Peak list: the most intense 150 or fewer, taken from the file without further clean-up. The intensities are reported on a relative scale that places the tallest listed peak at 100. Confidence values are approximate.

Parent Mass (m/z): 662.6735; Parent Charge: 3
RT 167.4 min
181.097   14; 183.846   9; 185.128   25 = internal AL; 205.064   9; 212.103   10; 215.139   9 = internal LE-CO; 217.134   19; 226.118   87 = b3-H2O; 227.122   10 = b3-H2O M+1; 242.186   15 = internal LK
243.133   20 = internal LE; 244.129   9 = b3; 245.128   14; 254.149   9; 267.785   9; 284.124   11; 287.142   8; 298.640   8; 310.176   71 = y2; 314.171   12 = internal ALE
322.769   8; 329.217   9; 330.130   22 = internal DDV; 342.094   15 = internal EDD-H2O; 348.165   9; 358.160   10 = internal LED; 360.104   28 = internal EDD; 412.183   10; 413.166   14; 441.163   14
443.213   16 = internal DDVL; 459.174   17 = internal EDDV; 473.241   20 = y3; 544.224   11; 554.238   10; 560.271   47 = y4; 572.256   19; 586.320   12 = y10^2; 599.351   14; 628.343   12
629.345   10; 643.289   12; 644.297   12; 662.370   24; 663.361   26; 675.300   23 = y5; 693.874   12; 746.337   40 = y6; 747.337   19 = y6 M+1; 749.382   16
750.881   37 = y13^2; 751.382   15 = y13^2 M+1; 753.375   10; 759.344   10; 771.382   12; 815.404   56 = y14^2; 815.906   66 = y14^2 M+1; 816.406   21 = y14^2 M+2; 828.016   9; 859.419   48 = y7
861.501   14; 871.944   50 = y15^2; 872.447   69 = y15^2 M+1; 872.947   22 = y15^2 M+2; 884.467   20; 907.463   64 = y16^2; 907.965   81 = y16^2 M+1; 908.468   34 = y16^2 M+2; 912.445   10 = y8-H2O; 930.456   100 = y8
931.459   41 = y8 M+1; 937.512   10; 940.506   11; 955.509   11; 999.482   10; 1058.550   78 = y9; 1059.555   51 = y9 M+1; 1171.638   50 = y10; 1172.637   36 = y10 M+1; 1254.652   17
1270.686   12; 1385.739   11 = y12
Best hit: ATALEDDVLKALADSYYK - 0.99
Matched intensity: 74%
Cleavages seen: 14 of 17
Protein match: Outer membrane lipoprotein BamD-like domain-containing protein (CT0017, Q8KGF1)
Protein positions: 147-164
Protein's organism: Chlorobaculum tepidum

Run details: In terms of species, the sample is from Chlorobaculum tepidum TLS. Experimental condition: material: whole cell lysate; time: 40 hours post incubation. The digestion used trypsin. Fragmentation technique: HCD.